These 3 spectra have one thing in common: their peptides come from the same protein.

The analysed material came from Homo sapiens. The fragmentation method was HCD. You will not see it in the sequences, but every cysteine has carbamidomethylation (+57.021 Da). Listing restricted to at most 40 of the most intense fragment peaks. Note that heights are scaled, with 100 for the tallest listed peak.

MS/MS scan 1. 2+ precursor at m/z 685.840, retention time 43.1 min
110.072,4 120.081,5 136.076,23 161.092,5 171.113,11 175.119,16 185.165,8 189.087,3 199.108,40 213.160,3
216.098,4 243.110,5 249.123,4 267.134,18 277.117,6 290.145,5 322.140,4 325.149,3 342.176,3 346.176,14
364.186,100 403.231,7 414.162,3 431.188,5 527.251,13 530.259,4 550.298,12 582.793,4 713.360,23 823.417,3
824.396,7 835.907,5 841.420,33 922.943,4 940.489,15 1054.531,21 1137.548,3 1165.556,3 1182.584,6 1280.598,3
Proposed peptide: TSQNVQYFLDR - almost certain
Fragment assignments:
120.08 imm. F
136.08 imm. Y
161.09 a2
175.12 y1
189.09 b2
216.10 int SQ
243.11 int QN
290.15 y2
342.18 int QNV
403.23 y3
414.16 b4-NH3
431.19 b4
530.26 b5
550.30 y4
582.79 y9-H2O++
713.36 y5
824.40 y6-NH3
841.42 y6
940.49 y7
1054.53 y8
1165.56 y9-NH3
1182.58 y9

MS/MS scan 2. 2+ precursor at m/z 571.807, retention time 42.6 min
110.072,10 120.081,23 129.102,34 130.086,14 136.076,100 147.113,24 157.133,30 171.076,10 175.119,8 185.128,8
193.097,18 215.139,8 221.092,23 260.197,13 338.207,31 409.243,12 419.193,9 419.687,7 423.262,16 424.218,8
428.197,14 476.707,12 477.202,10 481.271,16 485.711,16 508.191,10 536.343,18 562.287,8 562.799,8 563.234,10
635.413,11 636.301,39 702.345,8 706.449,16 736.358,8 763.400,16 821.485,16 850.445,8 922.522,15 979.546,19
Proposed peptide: YGTDAVIYIK - almost certain
Fragment assignments:
129.10 y1-H2O
130.09 y1-NH3
136.08 imm. Y
147.11 y1
193.10 a2
221.09 b2
260.20 y2
423.26 y3
481.27 y9-H2O++
536.34 y4
562.80 precursor-H2O++
635.41 y5
702.35 b7-H2O
706.45 y6
922.52 y8
979.55 y9

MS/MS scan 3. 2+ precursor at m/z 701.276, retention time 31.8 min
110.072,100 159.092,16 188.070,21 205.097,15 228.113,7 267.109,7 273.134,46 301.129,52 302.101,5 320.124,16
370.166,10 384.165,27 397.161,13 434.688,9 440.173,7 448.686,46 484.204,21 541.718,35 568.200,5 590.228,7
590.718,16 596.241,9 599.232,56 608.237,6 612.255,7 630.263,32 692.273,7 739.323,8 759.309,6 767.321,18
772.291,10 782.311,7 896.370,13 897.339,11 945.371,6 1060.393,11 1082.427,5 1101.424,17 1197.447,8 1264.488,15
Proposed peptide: HYNTNHEADDW - almost certain
Fragment assignments:
110.07 imm. H
159.09 imm. W
205.10 y1
267.11 int HE
273.13 a2
301.13 b2
320.12 y2
384.17 b6++
397.16 b3-H2O
440.17 b7-NH3++
448.69 b7++
484.20 b8++
541.72 b9++
590.23 b10-H2O++
590.72 b10-NH3++
599.23 b10++
612.26 b5-H2O
630.26 b5
692.27 precursor-H2O++
739.32 a6
767.32 b6
772.29 y6
896.37 b7
1082.43 b9
1101.42 y9
1197.45 b10
1264.49 y10

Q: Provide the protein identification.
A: [Pyruvate dehydrogenase (acetyl-transferring)] kinase isozyme 1, mitochondrial (PDK1, Q15118).

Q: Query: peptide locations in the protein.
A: TSQNVQYFLDR (173-183), YGTDAVIYIK (381-390), HYNTNHEADDW (410-420).

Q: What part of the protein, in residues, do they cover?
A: 32 of 436 residues (7%).